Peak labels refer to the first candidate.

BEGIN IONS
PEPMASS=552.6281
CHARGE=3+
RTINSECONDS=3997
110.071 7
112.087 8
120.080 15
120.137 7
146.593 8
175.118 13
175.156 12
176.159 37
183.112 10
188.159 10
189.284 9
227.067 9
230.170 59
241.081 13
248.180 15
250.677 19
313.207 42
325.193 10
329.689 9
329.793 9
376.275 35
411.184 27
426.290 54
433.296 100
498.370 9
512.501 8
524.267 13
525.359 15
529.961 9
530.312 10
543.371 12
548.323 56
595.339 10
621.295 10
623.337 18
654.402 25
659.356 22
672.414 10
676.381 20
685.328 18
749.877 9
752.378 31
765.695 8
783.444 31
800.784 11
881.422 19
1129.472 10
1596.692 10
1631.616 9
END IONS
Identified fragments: 376.28 [y(1)+ +K(tmt)], 433.30 [y(2)+ +G], 548.32 [y(3)+ +D], 676.38 [y(4)+ +Q], 411.18 [b(1)+ +(tmt)-T(ph)], 524.27 [b(2)+ +I], 623.34 [b(3)+ +V], 752.38 [b(4)+ +E], 881.42 [b(5)+ +E], 530.31 [y(3)-H2O+], 659.36 [y(4)-NH3+], 329.69 [y(4)-H2O++], 426.29 [b(2)-H3PO4+], 525.36 [b(3)-H3PO4+], 654.40 [b(4)-H3PO4+], 783.44 [b(5)-H3PO4+], 595.34 [a(3)+], 230.17 [tag ion]
Likeliest peptide: (tmt)-T(ph)IVEEVQDGK(tmt)
Probability correct: 99%
Mods: a TMT 6/10/11-plex tag on the N-terminus, phosphorylation on T1 and a TMT 6/10/11-plex tag on K10 | Chemical formula: C63[13C]8H121N14[15N]2O26P | Share of listed intensity explained: 59% | Bond coverage: 9 of 9 | Protein: Keratin, type I cytoskeletal 17 (KRT17, Q04695) | Position in protein: 410-419 | Neutral mass: 1654.862 Da | Order taken from the database: none

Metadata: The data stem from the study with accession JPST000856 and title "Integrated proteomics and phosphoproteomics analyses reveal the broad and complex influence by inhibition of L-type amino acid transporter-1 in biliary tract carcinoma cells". Derived from Homo sapiens. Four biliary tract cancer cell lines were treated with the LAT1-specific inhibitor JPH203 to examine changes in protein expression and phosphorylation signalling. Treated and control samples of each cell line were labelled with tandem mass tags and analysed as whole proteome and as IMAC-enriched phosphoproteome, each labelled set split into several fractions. Protease used: trypsin. For these measurements the instrument was Q Exactive.